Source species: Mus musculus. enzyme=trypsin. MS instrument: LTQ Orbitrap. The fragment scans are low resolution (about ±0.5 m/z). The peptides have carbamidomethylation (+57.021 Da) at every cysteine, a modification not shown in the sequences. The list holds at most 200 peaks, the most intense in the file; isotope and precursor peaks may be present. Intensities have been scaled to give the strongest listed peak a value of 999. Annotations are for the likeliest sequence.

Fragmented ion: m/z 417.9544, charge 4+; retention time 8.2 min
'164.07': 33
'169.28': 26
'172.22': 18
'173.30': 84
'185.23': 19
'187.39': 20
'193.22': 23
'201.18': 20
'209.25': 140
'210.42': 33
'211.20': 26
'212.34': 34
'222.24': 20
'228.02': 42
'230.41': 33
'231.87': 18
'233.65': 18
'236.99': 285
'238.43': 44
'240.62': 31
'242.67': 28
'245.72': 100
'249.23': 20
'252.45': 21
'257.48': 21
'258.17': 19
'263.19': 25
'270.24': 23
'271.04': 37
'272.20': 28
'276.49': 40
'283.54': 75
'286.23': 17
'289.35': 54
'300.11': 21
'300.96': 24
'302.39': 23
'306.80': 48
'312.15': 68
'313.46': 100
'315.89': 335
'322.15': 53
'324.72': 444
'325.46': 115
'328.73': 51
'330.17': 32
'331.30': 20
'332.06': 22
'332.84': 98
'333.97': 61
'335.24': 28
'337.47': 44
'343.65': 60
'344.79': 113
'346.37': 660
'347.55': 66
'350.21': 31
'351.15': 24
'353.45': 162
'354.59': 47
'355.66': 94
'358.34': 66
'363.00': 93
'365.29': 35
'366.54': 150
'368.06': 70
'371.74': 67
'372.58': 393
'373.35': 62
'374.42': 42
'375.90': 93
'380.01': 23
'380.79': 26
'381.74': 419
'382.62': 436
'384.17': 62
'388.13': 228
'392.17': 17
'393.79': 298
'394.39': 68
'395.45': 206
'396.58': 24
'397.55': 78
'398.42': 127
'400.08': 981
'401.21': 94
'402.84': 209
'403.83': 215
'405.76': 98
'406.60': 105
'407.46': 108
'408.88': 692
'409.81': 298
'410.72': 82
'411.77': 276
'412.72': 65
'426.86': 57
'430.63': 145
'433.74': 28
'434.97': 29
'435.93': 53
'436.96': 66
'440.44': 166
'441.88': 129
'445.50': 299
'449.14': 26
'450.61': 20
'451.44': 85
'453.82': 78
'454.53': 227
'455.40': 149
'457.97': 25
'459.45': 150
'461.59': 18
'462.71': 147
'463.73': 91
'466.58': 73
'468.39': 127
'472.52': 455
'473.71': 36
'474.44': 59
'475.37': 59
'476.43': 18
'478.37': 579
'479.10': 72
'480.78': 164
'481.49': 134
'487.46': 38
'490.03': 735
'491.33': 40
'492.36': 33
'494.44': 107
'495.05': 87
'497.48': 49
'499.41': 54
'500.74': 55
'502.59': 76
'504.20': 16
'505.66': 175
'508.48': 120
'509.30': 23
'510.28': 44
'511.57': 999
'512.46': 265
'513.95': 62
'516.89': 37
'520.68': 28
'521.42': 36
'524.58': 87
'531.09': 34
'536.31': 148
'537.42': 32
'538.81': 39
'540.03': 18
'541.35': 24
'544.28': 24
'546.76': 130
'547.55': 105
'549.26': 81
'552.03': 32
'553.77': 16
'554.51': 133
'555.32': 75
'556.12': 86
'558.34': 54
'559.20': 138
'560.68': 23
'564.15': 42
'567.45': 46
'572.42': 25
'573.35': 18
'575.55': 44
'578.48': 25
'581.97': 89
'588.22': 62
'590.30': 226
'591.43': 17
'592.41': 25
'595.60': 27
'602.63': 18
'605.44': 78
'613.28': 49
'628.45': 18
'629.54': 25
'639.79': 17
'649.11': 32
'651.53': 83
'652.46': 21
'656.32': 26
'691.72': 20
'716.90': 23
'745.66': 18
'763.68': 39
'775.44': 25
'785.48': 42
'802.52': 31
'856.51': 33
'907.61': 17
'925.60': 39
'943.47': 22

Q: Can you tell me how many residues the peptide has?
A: Its length is 16 residues.

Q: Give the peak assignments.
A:
236.99	b_2
324.72	y_6++
346.37	b_6++
372.58	y_11+++
381.74	b_7++
454.53	y_9++
478.37	y_14+++
490.03	y_10++
511.57	b_10++ or y_15+++
536.31	b_5-H2O
537.42	b_5-H2O isotope
546.76	b_11++
590.30	b_12++
651.53	y_13++

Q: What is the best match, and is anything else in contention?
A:
- HVMSVHASGDASHTAR[Label:13C(6)]	0.99

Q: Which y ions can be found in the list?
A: y6, y9, y10, y11, y13 and y14.